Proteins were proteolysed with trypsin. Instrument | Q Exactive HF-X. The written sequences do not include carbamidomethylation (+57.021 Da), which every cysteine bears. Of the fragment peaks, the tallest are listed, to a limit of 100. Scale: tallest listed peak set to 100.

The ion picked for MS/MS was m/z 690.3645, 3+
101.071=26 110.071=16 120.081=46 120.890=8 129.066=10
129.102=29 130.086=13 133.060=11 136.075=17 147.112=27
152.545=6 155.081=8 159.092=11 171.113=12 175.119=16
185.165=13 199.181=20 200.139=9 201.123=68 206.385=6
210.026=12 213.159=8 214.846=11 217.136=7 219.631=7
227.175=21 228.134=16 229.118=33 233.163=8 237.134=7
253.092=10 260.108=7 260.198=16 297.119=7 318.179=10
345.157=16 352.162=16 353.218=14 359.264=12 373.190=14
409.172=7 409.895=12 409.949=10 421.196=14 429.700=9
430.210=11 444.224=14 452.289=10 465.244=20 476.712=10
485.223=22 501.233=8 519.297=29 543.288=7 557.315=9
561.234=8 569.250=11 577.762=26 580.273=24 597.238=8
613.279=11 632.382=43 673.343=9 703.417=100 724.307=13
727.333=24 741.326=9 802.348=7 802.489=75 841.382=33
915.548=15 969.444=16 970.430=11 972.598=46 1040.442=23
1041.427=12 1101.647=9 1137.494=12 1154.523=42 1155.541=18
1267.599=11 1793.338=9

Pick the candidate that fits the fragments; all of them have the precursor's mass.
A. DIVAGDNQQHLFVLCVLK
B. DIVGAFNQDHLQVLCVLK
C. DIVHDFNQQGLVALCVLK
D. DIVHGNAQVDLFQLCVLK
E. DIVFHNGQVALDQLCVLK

Candidate C, DIVHDFNQQGLVALCVLK.

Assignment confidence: 99%
Peaks accounted for:
mz,ion
703.417,y6+
802.489,y7+
201.123,a2+
972.598,y9+
120.081,imm F
632.382,y5+
1154.523,b10+
229.118,b2+
841.382,b7+
129.102,y1-H2O+
519.297,y4+
147.112,y1+
577.762,b10++
101.071,imm Q
580.273,b5+
727.333,b6+
485.223,b8++
465.244,b4+
969.444,b8+
260.198,y2+
352.162,int(VHD)
110.071,imm H
345.157,int(ALC)
421.196,b7++
373.190,int(LCV)
444.224,int(VALC)
130.086,y1-NH3+
185.165,int(IV-CO)
1137.494,b10-NH3+
359.264,y3+
171.113,int(GL)
1267.599,b11+
569.250,b10-NH3++
253.092,int(HD)
476.712,b8-NH3++
213.159,int(IV)
237.134,int(VH)
260.108,int(CV)